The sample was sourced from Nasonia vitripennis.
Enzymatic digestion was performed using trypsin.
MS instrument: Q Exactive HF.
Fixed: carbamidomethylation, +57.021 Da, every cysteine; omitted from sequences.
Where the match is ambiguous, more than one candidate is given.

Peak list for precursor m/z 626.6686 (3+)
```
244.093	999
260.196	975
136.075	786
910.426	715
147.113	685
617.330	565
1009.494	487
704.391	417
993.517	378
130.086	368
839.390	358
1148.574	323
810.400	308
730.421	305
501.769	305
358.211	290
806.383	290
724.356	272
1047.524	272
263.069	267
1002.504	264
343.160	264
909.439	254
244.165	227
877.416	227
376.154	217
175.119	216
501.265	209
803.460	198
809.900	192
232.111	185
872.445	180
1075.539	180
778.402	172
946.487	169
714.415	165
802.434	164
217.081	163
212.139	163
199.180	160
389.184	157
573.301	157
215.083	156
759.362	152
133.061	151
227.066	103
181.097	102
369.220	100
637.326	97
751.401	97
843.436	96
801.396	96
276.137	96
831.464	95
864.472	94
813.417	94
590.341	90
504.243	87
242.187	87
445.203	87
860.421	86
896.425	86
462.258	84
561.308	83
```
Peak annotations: 130.086 y1-NH3; 147.113 y1; 212.139 b2-CH4SO; 242.187 y2-H2O; 260.196 y2; 276.137 b2; 343.160 int. EVN; 376.154 int. M(ox)VE; 445.203 int. NKSD; 462.258 y4; 504.243 b4; 590.341 y5; 617.330 b5; 704.391 y6; 730.421 b6; 801.396 b14-NH3²⁺; 803.460 y7; 809.900 b14²⁺; 810.400 b14²⁺ isotope; 831.464 b7; 946.487 b8; 1047.524 y9; 1075.539 b9; 1148.574 y10
Rank 1: KM(ox)VELITDEVNKSDLK (near certain, 99%)
Modified residues: oxidation on M2 | Calculated mass: 1876.9816 Da | Mass error: +1.3 ppm | Explained intensity: 40% | Bond coverage: 12 of 15 | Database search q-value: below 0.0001 | From protein: Small ribosomal subunit protein eS1 (100115751, A0A7M7LJ09) | Protein positions: 170-185 | Species: Nasonia vitripennis | Order taken from the database: K1-M2, V3-E4, S13-D14